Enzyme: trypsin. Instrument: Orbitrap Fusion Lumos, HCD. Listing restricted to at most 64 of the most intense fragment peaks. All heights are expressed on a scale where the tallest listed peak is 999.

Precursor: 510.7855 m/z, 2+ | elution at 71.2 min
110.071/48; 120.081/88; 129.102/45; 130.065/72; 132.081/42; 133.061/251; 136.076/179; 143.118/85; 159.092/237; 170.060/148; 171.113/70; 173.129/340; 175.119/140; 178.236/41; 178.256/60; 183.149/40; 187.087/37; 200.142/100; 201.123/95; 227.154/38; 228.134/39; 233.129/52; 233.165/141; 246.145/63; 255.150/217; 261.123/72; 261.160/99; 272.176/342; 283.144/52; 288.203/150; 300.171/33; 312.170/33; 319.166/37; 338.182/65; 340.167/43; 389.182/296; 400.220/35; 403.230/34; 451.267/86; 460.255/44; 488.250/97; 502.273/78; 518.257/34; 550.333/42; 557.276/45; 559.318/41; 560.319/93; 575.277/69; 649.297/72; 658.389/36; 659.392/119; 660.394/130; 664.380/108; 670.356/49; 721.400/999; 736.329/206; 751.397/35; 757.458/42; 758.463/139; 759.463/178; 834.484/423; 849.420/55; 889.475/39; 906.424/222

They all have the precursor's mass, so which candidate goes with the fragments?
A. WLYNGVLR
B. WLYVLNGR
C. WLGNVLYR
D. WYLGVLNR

Answer: C

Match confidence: 0.99
What each peak is: imm(Y) = 136.08, imm(W) = 159.09, y1 = 175.12, a2 = 272.18, b2 = 300.17, y2 = 338.18, y3 = 451.27, precursor-NH3^2 = 502.27, y4 = 550.33, y5 = 664.38, y6 = 721.40, y7 = 834.48
Another precursor seems to contribute: IGLSMDDLR (2+, m/z 510.26): b2 = 171.11, y2 = 288.20, y3 = 403.23, y4 = 518.26, y5 = 649.30, y6 = 736.33, y7 = 849.42